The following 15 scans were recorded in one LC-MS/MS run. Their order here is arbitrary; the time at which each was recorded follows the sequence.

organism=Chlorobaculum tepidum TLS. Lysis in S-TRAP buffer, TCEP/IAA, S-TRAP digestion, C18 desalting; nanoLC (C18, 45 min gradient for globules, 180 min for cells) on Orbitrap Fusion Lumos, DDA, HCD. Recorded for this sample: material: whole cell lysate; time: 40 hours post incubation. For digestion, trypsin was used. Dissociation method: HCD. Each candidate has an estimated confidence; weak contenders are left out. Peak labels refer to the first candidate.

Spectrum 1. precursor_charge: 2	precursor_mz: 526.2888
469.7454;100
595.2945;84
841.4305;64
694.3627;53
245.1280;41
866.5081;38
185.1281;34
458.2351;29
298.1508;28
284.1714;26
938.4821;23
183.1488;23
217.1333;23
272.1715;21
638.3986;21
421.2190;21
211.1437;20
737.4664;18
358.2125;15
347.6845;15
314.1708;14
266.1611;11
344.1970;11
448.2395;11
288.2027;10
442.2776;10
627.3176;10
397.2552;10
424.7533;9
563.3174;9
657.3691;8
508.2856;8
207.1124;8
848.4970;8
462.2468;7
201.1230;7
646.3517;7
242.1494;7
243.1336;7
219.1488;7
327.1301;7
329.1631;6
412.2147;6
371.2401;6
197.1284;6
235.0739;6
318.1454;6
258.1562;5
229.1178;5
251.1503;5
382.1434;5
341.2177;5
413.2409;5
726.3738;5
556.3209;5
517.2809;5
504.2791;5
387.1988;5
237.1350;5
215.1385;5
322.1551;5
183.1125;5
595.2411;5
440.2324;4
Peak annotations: y2 +RP at 272.1715 | y3 +D at 387.1988 | y4 +A at 458.2351 | y5 +H at 595.2945 | y5(2+) at 298.1508 | y6 +V at 694.3627 | y6(2+) at 347.6845 | y7 +F at 841.4305 | y7(2+) at 421.2190 | y8 +P at 938.4821 | y8(2+) at 469.7454 | b2 +LP at 211.1437 | b3 +F at 358.2125 | y7-H2O(2+) at 412.2147 | a2 at 183.1488 | precursor-H2O(2+) at 517.2809 | internal PF-CO at 217.1333 | internal VH at 237.1350 | internal PF at 245.1280 | internal PFV at 344.1970
Best match: LPFVHADRP 0.99
Likely co-fragmented peptide: AIEVLQLHK/2 at m/z 525.82, with b2 at 185.1281 | y2 at 284.1714 | b3 at 314.1708 | y3 at 397.2552 | b4 at 413.2409 | y5 at 638.3986 | y6 at 737.4664 | y7 at 866.5081
RT: 92.6 min

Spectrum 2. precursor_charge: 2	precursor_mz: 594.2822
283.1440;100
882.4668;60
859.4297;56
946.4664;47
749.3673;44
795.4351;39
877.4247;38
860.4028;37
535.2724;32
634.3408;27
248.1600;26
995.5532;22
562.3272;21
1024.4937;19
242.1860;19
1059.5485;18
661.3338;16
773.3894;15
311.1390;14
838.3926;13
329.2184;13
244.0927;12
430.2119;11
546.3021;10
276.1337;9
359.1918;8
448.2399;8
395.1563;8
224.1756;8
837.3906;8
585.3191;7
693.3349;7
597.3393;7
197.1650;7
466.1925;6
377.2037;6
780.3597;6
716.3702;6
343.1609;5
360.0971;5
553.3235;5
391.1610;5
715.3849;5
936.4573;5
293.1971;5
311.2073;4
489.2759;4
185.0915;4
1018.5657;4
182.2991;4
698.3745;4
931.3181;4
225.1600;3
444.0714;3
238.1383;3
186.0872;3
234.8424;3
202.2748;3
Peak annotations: y2 +TK at 248.1600 | y3 +E at 377.2037 | y4 +A at 448.2399 | y5 +S at 535.2724 | y6 +V at 634.3408 | y7 +D at 749.3673 | y8 +Q at 877.4247 | y9 +F at 1024.4937 | b2 +YF at 311.1390 | y3-H2O at 359.1918 | y8-NH3 at 860.4028 | y8-H2O(2+) at 430.2119 | a2 at 283.1440 | internal QD at 244.0927 | internal FQ at 276.1337 | internal QDV at 343.1609 | internal FQD at 391.1610
Best match: YFQDVSAETK 0.99
Likely co-fragmented peptide: NAYGSM[Oxidation]GGGSLR/2 at m/z 593.27, with b2 at 186.0872 | y5 at 489.2759 | y6 at 546.3021 | y7 at 693.3349 | y9 at 837.3906
RT: 62.3 min

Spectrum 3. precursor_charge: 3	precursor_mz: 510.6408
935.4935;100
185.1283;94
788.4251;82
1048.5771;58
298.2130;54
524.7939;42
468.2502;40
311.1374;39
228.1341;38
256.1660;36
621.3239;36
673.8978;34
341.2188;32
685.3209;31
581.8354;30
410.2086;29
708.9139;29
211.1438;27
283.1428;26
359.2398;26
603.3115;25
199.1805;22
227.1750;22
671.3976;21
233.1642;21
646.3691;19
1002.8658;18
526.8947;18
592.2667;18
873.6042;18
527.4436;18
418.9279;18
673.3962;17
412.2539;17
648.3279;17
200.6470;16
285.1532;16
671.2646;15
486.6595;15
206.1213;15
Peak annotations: y3 +ALR at 359.2398 | y5 +ED at 603.3115 | y7 +GK at 788.4251 | y8 +F at 935.4935 | y8(2+) at 468.2502 | y9 +L at 1048.5771 | y9(2+) at 524.7939 | y12(2+) +ALL at 673.3962 | y13(2+) +A at 708.9139 | b2 +LA at 185.1283 | b3 +A at 256.1660 | internal LL-CO at 199.1805 | internal LL at 227.1750 | internal ALL at 298.2130
Best match: LAALLLFGKEDALR 0.99
RT: 156.5 min

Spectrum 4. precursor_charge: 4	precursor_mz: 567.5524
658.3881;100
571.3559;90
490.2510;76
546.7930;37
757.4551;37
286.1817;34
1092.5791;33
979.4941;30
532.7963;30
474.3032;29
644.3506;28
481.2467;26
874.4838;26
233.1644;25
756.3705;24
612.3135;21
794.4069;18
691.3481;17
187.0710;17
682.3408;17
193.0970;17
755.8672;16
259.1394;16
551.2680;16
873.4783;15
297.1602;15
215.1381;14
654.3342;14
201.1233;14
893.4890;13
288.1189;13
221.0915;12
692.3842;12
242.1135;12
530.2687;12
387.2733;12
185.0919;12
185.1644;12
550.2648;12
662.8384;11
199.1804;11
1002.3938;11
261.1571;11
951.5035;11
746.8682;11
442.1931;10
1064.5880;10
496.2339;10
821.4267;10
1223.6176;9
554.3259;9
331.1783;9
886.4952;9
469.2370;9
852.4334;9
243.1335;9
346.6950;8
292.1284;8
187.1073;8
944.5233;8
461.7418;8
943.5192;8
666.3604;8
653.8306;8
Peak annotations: y3 +IVR at 387.2733 | y4 +S at 474.3032 | y5 +P at 571.3559 | y5(2+) at 286.1817 | y6 +S at 658.3881 | y7 +V at 757.4551 | y8 +E at 886.4952 | y9 +G at 943.5192 | b5(2+) at 297.1602 | b6 +V at 692.3842 | b6(2+) at 346.6950 | b7 +E at 821.4267 | b8(2+) +T at 461.7418 | b9 +G at 979.4941 | b9(2+) at 490.2510 | b10 +I at 1092.5791 | b10(2+) at 546.7930 | b11 +M at 1223.6176 | b11(2+) at 612.3135 | b12(2+) +T at 662.8384 | b13(2+) +G at 691.3481 | b14(2+) +E at 755.8672 | y5-NH3 at 554.3259 | b9-H2O(2+) at 481.2467 | b12-H2O(2+) at 653.8306 | b13-H2O(2+) at 682.3408 | b14-H2O(2+) at 746.8682 | a9 at 951.5035 | a10 at 1064.5880 | internal SP at 185.0919 | internal GE at 187.0710 | internal VS at 187.1073 | internal SI at 201.1233 | internal ETG at 288.1189 | b14(2+) isotope at 756.3705 | y9 isotope at 944.5233
Best match: LREHGVETGIMTGEVSPSIVR 0.99
RT: 123.3 min

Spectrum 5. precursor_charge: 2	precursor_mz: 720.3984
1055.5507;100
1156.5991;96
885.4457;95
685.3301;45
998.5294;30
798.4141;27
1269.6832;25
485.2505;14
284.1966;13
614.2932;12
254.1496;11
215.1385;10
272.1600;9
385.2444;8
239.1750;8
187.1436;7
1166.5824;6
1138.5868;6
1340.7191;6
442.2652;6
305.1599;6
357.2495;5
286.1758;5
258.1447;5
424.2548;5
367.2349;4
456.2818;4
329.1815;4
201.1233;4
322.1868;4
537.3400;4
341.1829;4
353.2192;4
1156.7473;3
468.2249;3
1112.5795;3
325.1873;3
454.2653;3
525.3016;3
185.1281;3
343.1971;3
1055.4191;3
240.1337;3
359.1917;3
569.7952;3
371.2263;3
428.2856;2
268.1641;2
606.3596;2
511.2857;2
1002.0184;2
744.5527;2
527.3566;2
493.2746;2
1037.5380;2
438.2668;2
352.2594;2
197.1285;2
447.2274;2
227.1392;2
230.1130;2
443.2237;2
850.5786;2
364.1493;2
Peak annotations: y2 +FR at 322.1868 | y3 +Y at 485.2505 | y4 +E at 614.2932 | y5 +A at 685.3301 | y6 +I at 798.4141 | y7 +S at 885.4457 | y7(2+) at 443.2237 | y8 +L at 998.5294 | y9 +G at 1055.5507 | y10 +T at 1156.5991 | y11 +L at 1269.6832 | y12 +A at 1340.7191 | b3 +VAL at 284.1966 | b4 +T at 385.2444 | b5 +G at 442.2652 | y2-NH3 at 305.1599 | y3-NH3 at 468.2249 | y9-H2O at 1037.5380 | y10-H2O at 1138.5868 | y10-H2O(2+) at 569.7952 | b4-H2O at 367.2349 | b5-H2O at 424.2548 | b6-H2O at 537.3400 | a4 at 357.2495 | internal AL at 185.1281 | internal LT-CO at 187.1436 | internal LT-H2O at 197.1285 | internal LS at 201.1233 | internal LT at 215.1385 | internal GLS-H2O at 240.1337 | internal LTG-H2O at 254.1496 | internal GLS at 258.1447 | internal ALT-H2O at 268.1641 | internal LTG at 272.1600 | internal ALT at 286.1758 | internal ALTG at 343.1971 | internal TGLS at 359.1917 | internal AEY at 364.1493 | internal GLSI at 371.2263
Best match: VALTGLSIAEYFR 0.99
RT: 166.2 min

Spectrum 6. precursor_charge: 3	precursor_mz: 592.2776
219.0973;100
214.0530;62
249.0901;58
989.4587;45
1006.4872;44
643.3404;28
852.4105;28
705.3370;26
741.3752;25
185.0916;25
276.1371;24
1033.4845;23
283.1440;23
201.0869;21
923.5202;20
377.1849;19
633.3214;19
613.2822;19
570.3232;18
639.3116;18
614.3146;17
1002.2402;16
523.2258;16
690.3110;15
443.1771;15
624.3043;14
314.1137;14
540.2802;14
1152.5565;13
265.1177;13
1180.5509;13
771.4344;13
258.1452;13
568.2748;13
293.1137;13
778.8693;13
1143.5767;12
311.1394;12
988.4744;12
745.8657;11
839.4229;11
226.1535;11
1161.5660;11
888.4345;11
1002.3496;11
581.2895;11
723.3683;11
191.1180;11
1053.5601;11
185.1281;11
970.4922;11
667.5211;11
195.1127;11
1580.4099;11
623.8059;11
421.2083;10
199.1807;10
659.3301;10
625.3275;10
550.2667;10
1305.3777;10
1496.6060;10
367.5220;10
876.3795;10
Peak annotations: y2 +AE at 219.0973 | b2 +TM[Oxidation] at 249.0901 | b3 +K at 377.1849 | b6 +PTD at 690.3110 | b8 +EG at 876.3795 | b9 +L at 989.4587 | b11(2+) +KE at 623.8059 | b12(2+) +Y at 705.3370 | b13(2+) +F at 778.8693 | y2-H2O at 201.0869 | b2-CH4SO at 185.0916 | b10-CH4SO at 1053.5601 | internal KEY at 421.2083 | internal PTDE at 443.1771 | internal KEYF at 568.2748 | internal PTDEGL at 613.2822 | b11(2+) isotope at 624.3043
Best match: TM[Oxidation]KPTDEGLKEYFAE 0.99
RT: 99.1 min

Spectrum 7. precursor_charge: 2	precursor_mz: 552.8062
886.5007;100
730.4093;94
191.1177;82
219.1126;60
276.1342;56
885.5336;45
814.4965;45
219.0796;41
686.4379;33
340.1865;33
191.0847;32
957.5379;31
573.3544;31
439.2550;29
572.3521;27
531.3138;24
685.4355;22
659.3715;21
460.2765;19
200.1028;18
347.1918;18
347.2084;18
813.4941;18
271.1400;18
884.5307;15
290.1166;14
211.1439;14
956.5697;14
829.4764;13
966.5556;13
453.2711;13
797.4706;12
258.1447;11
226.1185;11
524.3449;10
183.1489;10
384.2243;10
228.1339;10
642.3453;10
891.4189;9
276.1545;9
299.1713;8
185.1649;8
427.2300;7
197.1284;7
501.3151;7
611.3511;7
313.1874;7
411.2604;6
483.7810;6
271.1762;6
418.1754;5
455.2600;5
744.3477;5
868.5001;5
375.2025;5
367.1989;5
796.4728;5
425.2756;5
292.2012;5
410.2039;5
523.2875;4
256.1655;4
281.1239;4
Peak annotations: y2 +EK at 276.1545 | y3 +A at 347.1918 | y4 +L at 460.2765 | y5 +A at 531.3138 | y6 +Q at 659.3715 | y7 +A at 730.4093 | y8 +V at 829.4764 | y9 +G at 886.5007 | y10 +A at 957.5379 | b2 +FA at 219.1126 | b3 +G at 276.1342 | b4 +V at 375.2025 | y2-H2O at 258.1447 | y6-NH3 at 642.3453 | a2 at 191.1177 | a4 at 347.2084 | internal AQ at 200.1028 | internal AGV at 228.1339 | internal ALA at 256.1655 | internal AQA at 271.1400 | internal VAQ at 299.1713 | internal QAL at 313.1874 | internal AQAL at 384.2243
Best match: FAGVAQALAEK 0.99
Likely co-fragmented peptide: M[Oxidation]AAQIANVLR/2 at m/z 551.81, with b2 at 219.0796 | b3 at 290.1166 | b4 at 418.1754 | y4 at 501.3151 | y5 at 572.3521 | y6 at 685.4355 | y7 at 813.4941 | y8 at 884.5307
RT: 94.8 min

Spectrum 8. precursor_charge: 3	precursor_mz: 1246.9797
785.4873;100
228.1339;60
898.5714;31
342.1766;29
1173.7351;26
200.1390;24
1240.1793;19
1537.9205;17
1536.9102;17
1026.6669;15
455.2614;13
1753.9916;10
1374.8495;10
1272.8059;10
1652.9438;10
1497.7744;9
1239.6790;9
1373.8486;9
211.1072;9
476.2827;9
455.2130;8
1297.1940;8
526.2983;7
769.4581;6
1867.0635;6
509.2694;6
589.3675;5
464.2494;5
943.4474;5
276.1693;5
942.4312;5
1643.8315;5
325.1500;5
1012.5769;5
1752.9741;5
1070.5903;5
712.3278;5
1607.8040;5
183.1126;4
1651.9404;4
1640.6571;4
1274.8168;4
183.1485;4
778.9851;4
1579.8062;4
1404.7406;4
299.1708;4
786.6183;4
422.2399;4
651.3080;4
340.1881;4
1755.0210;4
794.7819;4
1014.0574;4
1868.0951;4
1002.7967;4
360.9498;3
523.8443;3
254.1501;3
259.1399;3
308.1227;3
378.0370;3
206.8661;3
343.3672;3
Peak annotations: y2 +TR at 276.1693 | y4 +SL at 476.2827 | y5 +I at 589.3675 | y7 +PV at 785.4873 | y8 +I at 898.5714 | y9 +K at 1026.6669 | y10 +F at 1173.7351 | y11 +V at 1272.8059 | y12 +T at 1373.8486 | y13 +Y at 1536.9102 | y14 +D at 1651.9404 | y15 +T at 1752.9741 | y18(2+) +GTL at 1012.5769 | y22(2+) at 1239.6790 | b2 +NL at 228.1339 | b3 +N at 342.1766 | b4 +L at 455.2614 | b5 +A at 526.2983 | y2-NH3 at 259.1399 | b2-NH3 at 211.1072 | b3-NH3 at 325.1500 | b5-NH3 at 509.2694 | a2 at 200.1390 | internal NLA at 299.1708 | internal PLE at 340.1881 | internal PLED at 455.2130 | y22(2+) isotope at 1240.1793 | y12 isotope at 1374.8495 | y13 isotope at 1537.9205
Best match: NLNLAGYGETNNPLEDGTLTDYTVFKIPVISLTR 0.99
RT: 182.6 min

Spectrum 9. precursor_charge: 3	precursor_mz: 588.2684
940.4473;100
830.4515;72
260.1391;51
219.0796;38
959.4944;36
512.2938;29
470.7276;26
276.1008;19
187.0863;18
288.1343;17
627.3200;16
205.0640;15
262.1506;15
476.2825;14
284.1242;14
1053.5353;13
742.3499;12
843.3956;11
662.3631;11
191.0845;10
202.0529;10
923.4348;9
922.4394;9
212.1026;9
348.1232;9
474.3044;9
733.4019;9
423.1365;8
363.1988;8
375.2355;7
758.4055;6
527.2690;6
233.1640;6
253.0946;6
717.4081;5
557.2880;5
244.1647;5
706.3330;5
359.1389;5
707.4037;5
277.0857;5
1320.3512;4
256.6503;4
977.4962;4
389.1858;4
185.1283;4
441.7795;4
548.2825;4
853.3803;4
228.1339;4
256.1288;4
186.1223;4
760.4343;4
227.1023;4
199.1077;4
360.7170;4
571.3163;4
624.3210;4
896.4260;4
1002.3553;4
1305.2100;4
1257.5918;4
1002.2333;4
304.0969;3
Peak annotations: y2 +SR at 262.1506 | y3 +L at 375.2355 | y4 +H at 512.2938 | y4(2+) at 256.6503 | y5 +D at 627.3200 | y6 +D at 742.3499 | y7 +T at 843.3956 | y8 +P at 940.4473 | y8(2+) at 470.7276 | y9 +L at 1053.5353 | y9(2+) at 527.2690 | y11 +GM[Oxidation] at 1257.5918 | b2 +TW at 288.1343 | y8-H2O at 922.4394 | a2 at 260.1391 | internal M[Oxidation]A-CO at 191.0845 | internal PT at 199.1077 | internal GM[Oxidation] at 205.0640 | internal M[Oxidation]A at 219.0796 | internal DH at 253.0946 | internal M[Oxidation]AG at 276.1008 | internal AGM[Oxidation]L at 389.1858 | internal M[Oxidation]AGM[Oxidation] at 423.1365 | y8-H2O isotope at 923.4348
Best match: TWM[Oxidation]AGM[Oxidation]LPTDDHLSR 0.99
RT: 91.5 min

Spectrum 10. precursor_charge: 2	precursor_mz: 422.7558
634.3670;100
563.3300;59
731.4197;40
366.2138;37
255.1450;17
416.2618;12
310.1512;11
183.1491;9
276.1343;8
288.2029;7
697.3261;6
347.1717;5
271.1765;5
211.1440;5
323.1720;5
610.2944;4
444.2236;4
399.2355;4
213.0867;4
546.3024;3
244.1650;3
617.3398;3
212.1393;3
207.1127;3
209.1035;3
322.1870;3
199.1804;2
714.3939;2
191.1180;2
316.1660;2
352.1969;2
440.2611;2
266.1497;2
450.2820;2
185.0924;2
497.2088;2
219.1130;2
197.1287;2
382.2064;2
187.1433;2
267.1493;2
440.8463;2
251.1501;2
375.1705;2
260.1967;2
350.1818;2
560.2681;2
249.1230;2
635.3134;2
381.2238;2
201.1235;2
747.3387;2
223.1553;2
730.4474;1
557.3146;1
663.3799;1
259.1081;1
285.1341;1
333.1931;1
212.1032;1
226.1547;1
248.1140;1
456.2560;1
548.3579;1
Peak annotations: y2 +IR at 288.2029 | y3 +Q at 416.2618 | y4 +F at 563.3300 | y5 +A at 634.3670 | y6 +P at 731.4197 | y6(2+) at 366.2138 | b2 +LP at 211.1440 | y2-NH3 at 271.1765 | y3-NH3 at 399.2355 | y4-NH3 at 546.3024 | y5-NH3 at 617.3398 | y6-NH3 at 714.3939 | a2 at 183.1491 | internal AF-CO at 191.1180 | internal AF at 219.1130 | internal FQ at 276.1343 | internal PAF at 316.1660 | internal AFQ at 347.1717 | internal PAFQ at 444.2236
Best match: LPAFQIR 0.99
RT: 103.5 min

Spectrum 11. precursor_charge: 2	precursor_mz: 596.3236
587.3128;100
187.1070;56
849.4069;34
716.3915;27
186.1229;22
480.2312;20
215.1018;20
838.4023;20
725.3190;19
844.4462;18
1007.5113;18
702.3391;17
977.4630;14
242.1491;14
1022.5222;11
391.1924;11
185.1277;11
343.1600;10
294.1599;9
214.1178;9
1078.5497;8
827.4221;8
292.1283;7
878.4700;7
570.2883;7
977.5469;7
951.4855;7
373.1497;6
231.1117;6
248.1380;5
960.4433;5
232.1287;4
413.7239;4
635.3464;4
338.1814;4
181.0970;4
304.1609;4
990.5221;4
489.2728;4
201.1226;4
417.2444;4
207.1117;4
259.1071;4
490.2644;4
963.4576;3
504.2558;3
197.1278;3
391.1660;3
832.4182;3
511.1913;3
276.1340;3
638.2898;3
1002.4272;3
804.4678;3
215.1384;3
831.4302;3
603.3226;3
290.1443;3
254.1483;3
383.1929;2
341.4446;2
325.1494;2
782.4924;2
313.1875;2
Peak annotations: y2 +ER at 304.1609 | y3 +I at 417.2444 | y6 +EGL at 716.3915 | y7 +Q at 844.4462 | y8 +Y at 1007.5113 | y8(2+) at 504.2558 | y9 +A at 1078.5497 | b2 +LA at 185.1277 | y7-NH3 at 827.4221 | y7-H2O(2+) at 413.7239 | precursor-H2O(2+) at 587.3128
Best match: LAYQEGLIER 0.99
Likely co-fragmented peptide: DVQFDPVTDR/2 at m/z 596.29, with b2 at 215.1018 | y2 at 290.1443 | b3 at 343.1600 | y3 at 391.1924 | y6 at 702.3391 | y7 at 849.4069 | y8 at 977.4630
RT: 88.7 min

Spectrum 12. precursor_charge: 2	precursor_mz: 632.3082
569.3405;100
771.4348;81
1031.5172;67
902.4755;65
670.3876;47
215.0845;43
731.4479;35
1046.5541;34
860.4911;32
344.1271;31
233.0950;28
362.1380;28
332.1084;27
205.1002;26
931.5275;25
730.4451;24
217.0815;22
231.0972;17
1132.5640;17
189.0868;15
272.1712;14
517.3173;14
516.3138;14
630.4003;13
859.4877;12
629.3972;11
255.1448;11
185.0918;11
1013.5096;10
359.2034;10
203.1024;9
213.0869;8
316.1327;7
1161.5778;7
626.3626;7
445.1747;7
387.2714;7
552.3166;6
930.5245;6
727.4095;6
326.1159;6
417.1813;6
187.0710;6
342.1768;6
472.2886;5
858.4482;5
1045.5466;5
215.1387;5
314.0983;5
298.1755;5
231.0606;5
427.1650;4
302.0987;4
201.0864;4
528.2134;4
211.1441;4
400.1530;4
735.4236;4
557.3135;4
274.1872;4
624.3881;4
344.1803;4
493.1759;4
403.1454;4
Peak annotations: y2 +PR at 272.1712 | y3 +S at 359.2034 | y4 +L at 472.2886 | y5 +P at 569.3405 | y6 +T at 670.3876 | y7 +T at 771.4348 | y8 +M at 902.4755 | y9 +E at 1031.5172 | y10 +T at 1132.5640 | b2 +MT at 233.0950 | b3 +E at 362.1380 | b4 +M at 493.1759 | y2-NH3 at 255.1448 | y3-NH3 at 342.1768 | y5-NH3 at 552.3166 | y9-H2O at 1013.5096 | b2-H2O at 215.0845 | b3-H2O at 344.1271 | a2 at 205.1002 | internal SP at 185.0918 | internal TT at 203.1024 | internal PL at 211.1441 | internal TE-H2O at 213.0869 | internal TE at 231.0972 | internal PLS at 298.1755
Best match: MTEMTTPLSPR 0.99
Likely co-fragmented peptide: TDDAETIEIVR/2 at m/z 631.32, with b2 at 217.0815 | y2 at 274.1872 | b3 at 332.1084 | y3 at 387.2714 | b4 at 403.1454 | y4 at 516.3138 | y5 at 629.3972 | y6 at 730.4451 | y7 at 859.4877 | y8 at 930.5245 | y9 at 1045.5466
RT: 87.4 min

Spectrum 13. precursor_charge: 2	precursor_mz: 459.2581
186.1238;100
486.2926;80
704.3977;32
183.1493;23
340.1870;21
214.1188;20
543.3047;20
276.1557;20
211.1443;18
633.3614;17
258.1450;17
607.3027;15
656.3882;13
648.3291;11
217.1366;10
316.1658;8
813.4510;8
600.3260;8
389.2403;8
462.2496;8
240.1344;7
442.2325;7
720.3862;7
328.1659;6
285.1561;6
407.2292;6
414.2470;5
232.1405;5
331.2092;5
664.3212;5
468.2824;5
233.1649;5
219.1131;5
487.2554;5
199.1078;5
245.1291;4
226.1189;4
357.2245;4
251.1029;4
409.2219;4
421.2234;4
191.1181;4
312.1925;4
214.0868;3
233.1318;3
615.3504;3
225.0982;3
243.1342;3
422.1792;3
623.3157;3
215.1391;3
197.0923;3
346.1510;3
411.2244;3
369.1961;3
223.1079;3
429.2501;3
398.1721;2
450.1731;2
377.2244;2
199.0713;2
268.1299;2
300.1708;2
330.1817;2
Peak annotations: y2 +EK at 276.1557 | y3 +L at 389.2403 | y4 +P at 486.2926 | y5 +F at 633.3614 | y6 +A at 704.3977 | b2 +NV at 214.1188 | b3 +A at 285.1561 | y2-H2O at 258.1450 | y4-H2O at 468.2824 | y5-H2O at 615.3504 | b2-NH3 at 197.0923 | b3-NH3 at 268.1299 | a2 at 186.1238 | internal PL-CO at 183.1493 | internal AF-CO at 191.1181 | internal PL at 211.1443 | internal LE-CO at 215.1391 | internal AF at 219.1131 | internal LE at 243.1342 | internal FP at 245.1291 | internal AFP at 316.1658 | internal PLE at 340.1870 | internal AFPL at 429.2501 | internal FPLE at 487.2554
Best match: NVAFPLEK 0.99
RT: 93.9 min

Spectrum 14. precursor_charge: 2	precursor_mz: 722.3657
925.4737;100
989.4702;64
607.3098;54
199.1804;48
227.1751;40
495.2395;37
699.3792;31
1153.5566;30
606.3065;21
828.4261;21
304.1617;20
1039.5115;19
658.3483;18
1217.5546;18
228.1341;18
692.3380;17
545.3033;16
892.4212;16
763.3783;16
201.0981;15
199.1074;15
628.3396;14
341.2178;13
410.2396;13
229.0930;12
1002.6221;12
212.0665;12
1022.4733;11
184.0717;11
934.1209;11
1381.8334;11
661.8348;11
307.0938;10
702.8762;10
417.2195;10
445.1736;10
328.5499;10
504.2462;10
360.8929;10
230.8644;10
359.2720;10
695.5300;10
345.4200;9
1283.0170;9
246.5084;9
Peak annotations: y2 +ER at 304.1617 | y5 +AAV at 545.3033 | y6 +M[Oxidation] at 692.3380 | y7 +A at 763.3783 | y8 +E at 892.4212 | y9 +P at 989.4702 | y9(2+) at 495.2395 | y11 +NN at 1217.5546 | b2 +IL at 227.1751 | b3 +N at 341.2178 | y6-CH4SO at 628.3396 | y7-CH4SO at 699.3792 | y9-CH4SO at 925.4737 | y10-CH4SO at 1039.5115 | y11-CH4SO at 1153.5566 | a2 at 199.1804 | internal PEAM[Oxidation] at 445.1736
Best match: ILNNPEAM[Oxidation]AAVER 0.99
RT: 72.2 min

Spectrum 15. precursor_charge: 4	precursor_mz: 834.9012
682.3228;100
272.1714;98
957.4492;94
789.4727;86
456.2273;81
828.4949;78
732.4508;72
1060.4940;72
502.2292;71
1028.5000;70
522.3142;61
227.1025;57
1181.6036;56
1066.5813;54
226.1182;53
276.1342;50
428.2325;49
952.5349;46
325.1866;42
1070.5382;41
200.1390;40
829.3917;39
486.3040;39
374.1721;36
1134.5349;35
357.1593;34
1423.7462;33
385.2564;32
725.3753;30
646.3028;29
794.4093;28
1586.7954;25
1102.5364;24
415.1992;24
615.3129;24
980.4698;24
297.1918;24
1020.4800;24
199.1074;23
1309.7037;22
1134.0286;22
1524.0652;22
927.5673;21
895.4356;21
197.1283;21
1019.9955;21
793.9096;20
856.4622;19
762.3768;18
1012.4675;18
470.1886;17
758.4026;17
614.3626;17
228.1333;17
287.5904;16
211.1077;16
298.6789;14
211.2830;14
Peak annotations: y2 +PR at 272.1714 | y3 +I at 385.2564 | y4 +H at 522.3142 | y6 +PI at 732.4508 | y7 +G at 789.4727 | y8 +Y at 952.5349 | y9 +N at 1066.5813 | y10 +D at 1181.6036 | y11 +K at 1309.7037 | y12 +N at 1423.7462 | y13 +Y at 1586.7954 | y13(2+) at 793.9096 | y18(2+) at 1060.4940 | y19(2+) +F at 1134.0286 | b4 at 357.1593 | b5 +V at 456.2273 | b7 +PE at 682.3228 | b8 +F at 829.3917 | b9 +Q at 957.4492 | b10 +I at 1070.5382 | y18-CH4SO(2+) at 1028.5000 | a5 at 428.2325 | internal VP at 197.1283 | internal PE-CO at 199.1074 | internal PAG at 226.1182 | internal PE at 227.1025 | internal FQ at 276.1342 | internal PAGV at 325.1866 | internal PEF at 374.1721 | internal PEFQ at 502.2292 | internal PEFQI at 615.3129 | internal PEFQIF at 762.3768 | y13(2+) isotope at 794.4093 | y19(2+) isotope at 1134.5349
Best match: MPAGVPEFQIFPSM[Oxidation]SDYNKDNYGPIHIPR 0.90; alternatively PMAGVPEFQIFPSM[Oxidation]SDYNKDNYGPIHIPR 0.05
Likely co-fragmented peptide: LNNHFVWAQYKIPVYSSAM[Oxidation]GSVTLQPTLR/4 at m/z 834.94, with b2 at 228.1333 | y4 at 486.3040 | y5 at 614.3626 | b6 at 725.3753 | y7 at 828.4949 | y8 at 927.5673
RT: 161.5 min